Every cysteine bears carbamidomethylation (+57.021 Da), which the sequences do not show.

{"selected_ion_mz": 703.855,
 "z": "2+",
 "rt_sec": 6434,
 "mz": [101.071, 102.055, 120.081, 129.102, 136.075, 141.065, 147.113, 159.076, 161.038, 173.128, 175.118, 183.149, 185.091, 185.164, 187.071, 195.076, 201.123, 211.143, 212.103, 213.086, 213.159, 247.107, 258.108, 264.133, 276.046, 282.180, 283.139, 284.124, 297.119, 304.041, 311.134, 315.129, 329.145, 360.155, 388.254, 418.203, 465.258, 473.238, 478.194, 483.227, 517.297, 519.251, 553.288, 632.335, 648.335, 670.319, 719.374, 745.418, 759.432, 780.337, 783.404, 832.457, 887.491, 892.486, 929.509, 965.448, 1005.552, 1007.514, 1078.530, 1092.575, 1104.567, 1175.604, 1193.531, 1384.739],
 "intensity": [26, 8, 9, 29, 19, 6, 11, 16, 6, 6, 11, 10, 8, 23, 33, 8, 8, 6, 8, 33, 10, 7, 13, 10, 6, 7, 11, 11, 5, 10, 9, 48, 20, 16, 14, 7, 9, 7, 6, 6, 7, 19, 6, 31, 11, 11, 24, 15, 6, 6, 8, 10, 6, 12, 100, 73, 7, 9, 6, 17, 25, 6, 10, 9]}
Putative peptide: GEQYPIAMEGALK (0.99)
Molecular formula: C62H99N15O20S
Calculated mass: 1405.6912 Da
Share of listed intensity explained: 43%
Order taken from the database: G1-E2, G10-L12
Peak identities:
147.11 → y1
388.25 → y4
517.30 → y5
648.34 → y6
719.37 → y7
832.46 → y8
929.51 → y9
465.26 → y9++
1092.58 → y10
187.07 → b2
315.13 → b3
478.19 → b4
129.10 → y1-H2O
297.12 → b3-H2O
670.32 → b6-H2O
159.08 → a2
282.18 → PIA internal
101.07 → Q immonium
102.06 → E immonium
136.08 → Y immonium
Probably mixed in: EAGAIPFETMANR, 2+, precursor 703.84. Ions: y1 175.12, b3 258.11, b4 329.15, y8 965.45, y9 1078.53

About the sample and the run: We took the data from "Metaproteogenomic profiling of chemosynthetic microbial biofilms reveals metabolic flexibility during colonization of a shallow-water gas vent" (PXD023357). Proteins were digested with trypsin.